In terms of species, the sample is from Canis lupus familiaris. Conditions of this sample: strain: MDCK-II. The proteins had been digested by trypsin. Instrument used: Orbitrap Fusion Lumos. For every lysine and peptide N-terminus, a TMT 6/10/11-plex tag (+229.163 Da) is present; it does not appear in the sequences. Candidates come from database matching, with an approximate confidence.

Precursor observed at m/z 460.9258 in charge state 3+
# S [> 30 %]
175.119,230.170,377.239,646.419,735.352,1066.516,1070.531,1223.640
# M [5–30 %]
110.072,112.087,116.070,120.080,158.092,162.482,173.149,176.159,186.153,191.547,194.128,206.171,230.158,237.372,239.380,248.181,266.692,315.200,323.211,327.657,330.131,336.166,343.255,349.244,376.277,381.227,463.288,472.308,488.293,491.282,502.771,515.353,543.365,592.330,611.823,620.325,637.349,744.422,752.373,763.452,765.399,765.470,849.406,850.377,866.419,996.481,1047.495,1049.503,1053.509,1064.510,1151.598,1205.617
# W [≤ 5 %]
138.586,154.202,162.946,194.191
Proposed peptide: FNEDNKR (secure, 99%)
Modifications: only the fixed ones | Formula: C54[13C]8H99N15[15N]2O18 | Calculated mass: 1379.7563 Da | Mass error: -0.5 ppm
Fragment ions: 175.119 y1 | 266.692 y2^2+ | 646.419 y3 | 381.227 y4^2+ | 502.771 y6^2+ | 377.239 b1 | 491.282 b2 | 620.325 b3 | 735.352 b4 | 158.092 y1-NH3 | 515.353 y2-NH3 | 315.200 y3-NH3^2+ | 744.422 y4-NH3 | 349.244 a1 | 463.288 a2 | 592.330 a3 | 112.087 imm. R-NH3 | 120.080 imm. F | 230.170 cleaved tag